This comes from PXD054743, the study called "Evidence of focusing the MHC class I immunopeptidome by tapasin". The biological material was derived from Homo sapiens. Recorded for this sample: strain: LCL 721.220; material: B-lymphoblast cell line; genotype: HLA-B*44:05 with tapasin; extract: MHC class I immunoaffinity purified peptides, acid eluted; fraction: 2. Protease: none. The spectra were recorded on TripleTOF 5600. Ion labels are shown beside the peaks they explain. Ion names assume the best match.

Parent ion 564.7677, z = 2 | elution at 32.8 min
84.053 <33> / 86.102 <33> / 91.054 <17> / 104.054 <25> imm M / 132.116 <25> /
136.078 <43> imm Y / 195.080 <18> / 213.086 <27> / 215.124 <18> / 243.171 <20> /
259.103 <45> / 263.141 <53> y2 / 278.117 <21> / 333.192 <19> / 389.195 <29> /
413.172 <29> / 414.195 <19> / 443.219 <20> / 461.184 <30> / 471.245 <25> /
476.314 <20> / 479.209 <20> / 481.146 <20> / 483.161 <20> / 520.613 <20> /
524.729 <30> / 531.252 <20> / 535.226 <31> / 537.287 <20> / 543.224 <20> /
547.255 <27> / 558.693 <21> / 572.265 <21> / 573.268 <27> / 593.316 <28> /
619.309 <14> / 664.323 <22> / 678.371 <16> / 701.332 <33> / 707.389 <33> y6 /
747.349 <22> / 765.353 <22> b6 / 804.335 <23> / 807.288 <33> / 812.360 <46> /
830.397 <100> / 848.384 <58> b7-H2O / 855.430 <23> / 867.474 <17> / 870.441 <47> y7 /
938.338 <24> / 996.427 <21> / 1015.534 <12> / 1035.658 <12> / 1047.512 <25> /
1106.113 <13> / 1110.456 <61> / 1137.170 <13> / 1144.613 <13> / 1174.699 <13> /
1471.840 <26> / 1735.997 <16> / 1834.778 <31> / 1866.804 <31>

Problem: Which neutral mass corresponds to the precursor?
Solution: Subtract 1.00728 from the m/z and multiply the result by 2: 1127.521 Da.

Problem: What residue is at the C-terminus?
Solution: Leucine or isoleucine (L/I).

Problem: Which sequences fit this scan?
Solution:
#1 EEYNKTTML, good, 95%

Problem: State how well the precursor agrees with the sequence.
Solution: The error is +3.5 ppm, given a calculated m/z of 564.7657.